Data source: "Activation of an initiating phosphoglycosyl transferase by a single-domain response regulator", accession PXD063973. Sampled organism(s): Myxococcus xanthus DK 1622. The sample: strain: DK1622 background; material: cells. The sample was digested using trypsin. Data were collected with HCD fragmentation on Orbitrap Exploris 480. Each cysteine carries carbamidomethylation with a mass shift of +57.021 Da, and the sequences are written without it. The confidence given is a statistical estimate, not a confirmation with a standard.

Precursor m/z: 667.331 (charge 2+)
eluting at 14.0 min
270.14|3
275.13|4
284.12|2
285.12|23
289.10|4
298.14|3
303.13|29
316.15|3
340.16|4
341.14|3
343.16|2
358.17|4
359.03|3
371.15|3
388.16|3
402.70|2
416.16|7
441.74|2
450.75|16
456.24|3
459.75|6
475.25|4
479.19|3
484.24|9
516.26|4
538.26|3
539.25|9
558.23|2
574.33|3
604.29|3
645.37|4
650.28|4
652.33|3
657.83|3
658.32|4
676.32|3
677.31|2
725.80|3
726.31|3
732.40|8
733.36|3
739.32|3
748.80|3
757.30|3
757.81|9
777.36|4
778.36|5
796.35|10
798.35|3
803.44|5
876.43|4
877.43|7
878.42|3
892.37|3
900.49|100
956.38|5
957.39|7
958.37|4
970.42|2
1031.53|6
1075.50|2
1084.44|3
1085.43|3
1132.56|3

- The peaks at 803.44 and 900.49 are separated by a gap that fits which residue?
  The observed gap, 97.05, agrees with the residue mass of proline (P), 97.05.

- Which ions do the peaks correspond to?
    574.33 y5
  645.37 y6 +A
  732.40 y7 +S
  803.44 y8 +A
  900.49 y9 +P
  450.75 y9²⁺
  1031.53 y10 +M
  516.26 y10²⁺
  1132.56 y11 +T
  303.13 b3 +SNT
  441.74 y9-H2O²⁺
  285.12 b3-H2O
  416.16 b4-H2O
  275.13 a3
  658.32 p-H2O²⁺

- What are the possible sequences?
  1) SNTMPASAATQVR (99%)
Likely also present: ISDPAPATCGACGAEGSM[+15.9949]TK (3+), giving b3 316.15, b5 484.24, y5 539.25, b7 652.33, y8 796.35, y9 956.38, b10 970.42, y11 1084.44